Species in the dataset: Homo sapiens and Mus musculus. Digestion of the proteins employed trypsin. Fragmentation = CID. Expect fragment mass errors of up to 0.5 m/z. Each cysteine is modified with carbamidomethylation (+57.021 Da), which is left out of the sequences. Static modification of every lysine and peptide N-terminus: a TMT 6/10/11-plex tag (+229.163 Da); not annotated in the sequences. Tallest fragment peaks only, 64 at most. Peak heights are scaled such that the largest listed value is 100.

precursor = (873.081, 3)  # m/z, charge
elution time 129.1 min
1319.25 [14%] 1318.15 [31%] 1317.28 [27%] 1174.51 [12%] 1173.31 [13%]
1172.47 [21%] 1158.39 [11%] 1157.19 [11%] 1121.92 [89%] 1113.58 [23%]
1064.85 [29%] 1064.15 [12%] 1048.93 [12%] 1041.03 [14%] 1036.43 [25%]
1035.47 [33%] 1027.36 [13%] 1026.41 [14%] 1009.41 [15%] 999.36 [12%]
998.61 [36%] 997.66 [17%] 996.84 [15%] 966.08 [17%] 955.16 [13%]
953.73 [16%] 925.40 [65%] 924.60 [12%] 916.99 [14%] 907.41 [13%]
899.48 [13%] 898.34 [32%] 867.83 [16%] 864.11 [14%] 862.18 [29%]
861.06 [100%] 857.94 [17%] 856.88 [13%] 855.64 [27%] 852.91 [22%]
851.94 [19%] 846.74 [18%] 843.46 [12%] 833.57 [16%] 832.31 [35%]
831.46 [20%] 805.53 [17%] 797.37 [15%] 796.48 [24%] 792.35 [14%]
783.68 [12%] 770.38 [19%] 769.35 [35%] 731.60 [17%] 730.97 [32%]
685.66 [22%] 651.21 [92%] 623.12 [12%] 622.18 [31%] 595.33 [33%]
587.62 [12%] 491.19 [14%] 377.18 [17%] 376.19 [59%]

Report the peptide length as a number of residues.
Residue count: 17.

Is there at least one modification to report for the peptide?
No, none to report.

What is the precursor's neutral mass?
Applying (m/z − 1.00728) × 3 yields 2616.221 Da.

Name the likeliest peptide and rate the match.
FLNNSTEHQCMQEFMDK (prob. 99%)

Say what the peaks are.
y1 376.19, y2 491.19, y3 622.18, y3 M+1 623.12, b9^2 651.21, b10^2 730.97, y4 769.35, y4 M+1 770.38, b11^2 796.48, y5 898.34, y5 M+1 899.48, b13^2 925.40, b14^2 998.61, y6-17 1009.41, y6 1026.41, b7 1035.47, b7 M+1 1036.43, y15^2 1064.85, b16^2 1121.92, b8 1172.47, b8 M+1 1173.31

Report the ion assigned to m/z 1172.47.
Peak m/z 1172.47 -> b8: the first 8 residues (FLNNSTEH), charge 1+.

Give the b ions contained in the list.
b7, b8, b9, b10, b11, b13, b14 and b16.